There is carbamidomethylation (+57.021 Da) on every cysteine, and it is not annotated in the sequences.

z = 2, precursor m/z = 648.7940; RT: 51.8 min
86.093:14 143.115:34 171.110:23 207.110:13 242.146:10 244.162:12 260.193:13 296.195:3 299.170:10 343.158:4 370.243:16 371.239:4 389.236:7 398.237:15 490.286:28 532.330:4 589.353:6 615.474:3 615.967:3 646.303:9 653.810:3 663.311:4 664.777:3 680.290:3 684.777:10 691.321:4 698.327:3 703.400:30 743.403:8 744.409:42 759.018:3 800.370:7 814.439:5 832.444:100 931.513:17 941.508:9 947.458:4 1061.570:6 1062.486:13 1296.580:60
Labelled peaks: 244.162 (y2), 947.458 (y8), 1062.486 (y9), 207.110 (a2), 1296.580 (prec)
What it could be:
- SFDDLCSEVPK 90%
Mods: only the fixed ones | Chemical formula: C55H85N13O21S | Mass error: +2.4 ppm | Source protein: DUF302 domain-containing protein (CPM_1715, A0A1N5WBT8) | Location: 12-22 | Taxon: Cuniculiplasma divulgatum | Order not fixed by the main ion series: S1-F2, D4-V9, P10-K11

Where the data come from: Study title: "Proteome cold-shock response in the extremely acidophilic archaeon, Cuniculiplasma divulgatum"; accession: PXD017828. Taxon: Cuniculiplasma divulgatum. Sample details: strain: S5 (JCM 30642T); material: cells; medium: modified DSMZ medium 88. Protease used: trypsin.